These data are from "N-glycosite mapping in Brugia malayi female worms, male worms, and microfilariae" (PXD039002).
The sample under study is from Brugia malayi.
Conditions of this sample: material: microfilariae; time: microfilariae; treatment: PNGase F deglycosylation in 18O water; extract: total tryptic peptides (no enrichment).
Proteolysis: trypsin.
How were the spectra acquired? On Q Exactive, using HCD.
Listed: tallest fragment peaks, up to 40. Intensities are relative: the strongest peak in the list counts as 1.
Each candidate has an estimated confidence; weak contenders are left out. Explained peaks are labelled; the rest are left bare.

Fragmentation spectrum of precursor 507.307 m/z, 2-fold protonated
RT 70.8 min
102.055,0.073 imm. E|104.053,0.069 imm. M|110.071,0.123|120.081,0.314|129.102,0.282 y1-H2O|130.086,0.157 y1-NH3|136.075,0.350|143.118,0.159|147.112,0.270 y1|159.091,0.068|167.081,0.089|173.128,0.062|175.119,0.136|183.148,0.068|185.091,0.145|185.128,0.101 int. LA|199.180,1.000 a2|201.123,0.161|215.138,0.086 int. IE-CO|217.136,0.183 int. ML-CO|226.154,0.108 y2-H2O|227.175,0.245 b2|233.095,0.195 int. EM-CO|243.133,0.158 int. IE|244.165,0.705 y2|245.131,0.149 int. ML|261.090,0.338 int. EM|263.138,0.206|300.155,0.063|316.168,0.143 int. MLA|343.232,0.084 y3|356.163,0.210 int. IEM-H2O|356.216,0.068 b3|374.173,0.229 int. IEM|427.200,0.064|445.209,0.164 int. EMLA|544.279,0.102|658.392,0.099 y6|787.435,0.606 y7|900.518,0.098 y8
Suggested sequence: IIEMLAVPK (0.99)
Elemental formula: C47H84N10O12S | Monoisotopic mass: 1012.5991 Da | Bond coverage: 6 of 8 | Precursor neutral mass: 1012.599 Da | Order not shown by the fragments: M4-A6